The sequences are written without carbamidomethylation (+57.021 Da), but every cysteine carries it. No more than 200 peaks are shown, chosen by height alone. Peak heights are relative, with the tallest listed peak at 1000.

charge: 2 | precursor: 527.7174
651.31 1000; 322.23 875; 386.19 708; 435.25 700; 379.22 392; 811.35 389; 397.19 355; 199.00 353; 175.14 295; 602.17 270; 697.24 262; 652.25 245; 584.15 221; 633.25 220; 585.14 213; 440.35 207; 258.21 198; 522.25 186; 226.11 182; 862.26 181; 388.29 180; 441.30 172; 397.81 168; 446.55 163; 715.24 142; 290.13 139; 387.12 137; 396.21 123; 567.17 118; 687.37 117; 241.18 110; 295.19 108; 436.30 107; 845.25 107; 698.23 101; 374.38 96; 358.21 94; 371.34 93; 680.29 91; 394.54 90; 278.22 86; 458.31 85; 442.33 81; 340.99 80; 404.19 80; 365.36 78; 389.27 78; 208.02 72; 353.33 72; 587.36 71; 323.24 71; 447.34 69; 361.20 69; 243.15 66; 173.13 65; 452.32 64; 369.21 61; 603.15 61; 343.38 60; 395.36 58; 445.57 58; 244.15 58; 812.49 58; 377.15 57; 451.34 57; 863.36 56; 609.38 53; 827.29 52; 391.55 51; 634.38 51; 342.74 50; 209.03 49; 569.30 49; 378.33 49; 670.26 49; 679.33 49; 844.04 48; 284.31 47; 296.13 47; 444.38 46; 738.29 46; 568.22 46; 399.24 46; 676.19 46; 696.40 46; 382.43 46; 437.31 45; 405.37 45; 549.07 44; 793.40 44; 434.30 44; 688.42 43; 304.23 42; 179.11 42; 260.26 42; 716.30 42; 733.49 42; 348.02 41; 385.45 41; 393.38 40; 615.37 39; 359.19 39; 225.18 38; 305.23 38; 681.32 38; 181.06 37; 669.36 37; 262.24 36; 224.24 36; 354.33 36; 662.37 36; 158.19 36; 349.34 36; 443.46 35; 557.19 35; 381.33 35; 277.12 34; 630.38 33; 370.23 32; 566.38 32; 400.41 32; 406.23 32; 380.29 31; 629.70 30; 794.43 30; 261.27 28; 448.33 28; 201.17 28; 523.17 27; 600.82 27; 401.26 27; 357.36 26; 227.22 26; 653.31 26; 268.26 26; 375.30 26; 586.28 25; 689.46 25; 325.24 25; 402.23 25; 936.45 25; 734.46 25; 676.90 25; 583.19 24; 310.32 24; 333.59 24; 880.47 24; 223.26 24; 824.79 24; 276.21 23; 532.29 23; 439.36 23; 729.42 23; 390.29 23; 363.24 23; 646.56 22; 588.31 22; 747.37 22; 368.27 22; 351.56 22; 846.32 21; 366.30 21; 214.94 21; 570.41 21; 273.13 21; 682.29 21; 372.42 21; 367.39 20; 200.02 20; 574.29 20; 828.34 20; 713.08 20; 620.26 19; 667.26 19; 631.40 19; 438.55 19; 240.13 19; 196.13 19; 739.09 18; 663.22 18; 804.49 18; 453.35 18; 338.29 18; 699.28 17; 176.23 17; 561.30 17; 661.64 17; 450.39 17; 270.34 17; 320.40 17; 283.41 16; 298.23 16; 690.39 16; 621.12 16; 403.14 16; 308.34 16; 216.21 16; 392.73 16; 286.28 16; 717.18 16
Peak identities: y(1) = 175.14, y(2) = 322.23, y(3) = 435.25, y(4) = 522.25, y(5) = 651.31, y(6) = 811.35, b(3) = 404.19, y(6)-H2O++ = 397.19, b(2)-H2O = 226.11, b(3)-H2O = 386.19, b(5)-H2O = 602.17, b(6)-H2O = 715.24, b(7)-H2O = 862.26, y(3) 13C = 436.30, y(4) 13C = 523.17, y(5) 13C = 652.25, y(6) 13C = 812.49
Interpretation: ENCESLM(ox)R, probability 99%
Modifications: oxidation on M7
Precursor error: -1.6 ppm
Share of listed intensity explained: 37%
Bond coverage: 6 of 7

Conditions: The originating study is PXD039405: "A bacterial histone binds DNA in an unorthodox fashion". Sample details: organism: Bdellovibrio bacteriovorus; material: cells; extract: sucrose gradient top fraction (soluble cytosolic proteins); method: LTQ Orbitrap Velos, CID, 120 min stepped gradient. Digest: trypsin. Fragment ions were generated by CID. The fragment scans are low resolution (about ±0.5 m/z).